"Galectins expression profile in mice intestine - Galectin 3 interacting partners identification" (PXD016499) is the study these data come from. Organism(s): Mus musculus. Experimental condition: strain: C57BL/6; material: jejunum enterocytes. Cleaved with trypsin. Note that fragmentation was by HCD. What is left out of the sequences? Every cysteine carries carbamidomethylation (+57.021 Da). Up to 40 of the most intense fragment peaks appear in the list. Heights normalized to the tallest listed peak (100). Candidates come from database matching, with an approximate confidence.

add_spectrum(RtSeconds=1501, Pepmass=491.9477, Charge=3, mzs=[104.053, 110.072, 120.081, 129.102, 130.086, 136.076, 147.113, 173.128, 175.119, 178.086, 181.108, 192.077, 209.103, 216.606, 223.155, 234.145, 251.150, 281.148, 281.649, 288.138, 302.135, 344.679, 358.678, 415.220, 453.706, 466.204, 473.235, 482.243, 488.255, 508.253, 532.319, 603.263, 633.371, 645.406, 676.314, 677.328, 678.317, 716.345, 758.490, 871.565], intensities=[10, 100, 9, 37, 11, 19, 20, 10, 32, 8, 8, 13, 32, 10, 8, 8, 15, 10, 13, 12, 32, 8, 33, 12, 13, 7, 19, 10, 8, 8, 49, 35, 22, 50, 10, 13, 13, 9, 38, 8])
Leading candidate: AHAGEHLLLGATKR
Reliability: very strong, 99%
Mods: none
Precursor error: +0.1 ppm
Backbone bonds with an ion: 7 of 13
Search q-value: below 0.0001
Neutral mass: 1472.821 Da
Order not shown by the fragments: A1-H2, A3-E5, G10-K13
Peak assignments:
110.072: H immonium
175.119: y1
181.108: a2
209.103: b2
223.155: int. HL-CO
251.150: int. HL
302.135: b6^2
358.678: b7^2
415.220: b8^2
466.204: b5
532.319: y5
603.263: b6
633.371: y12^2
645.406: y6
716.345: b7
758.490: y7
871.565: y8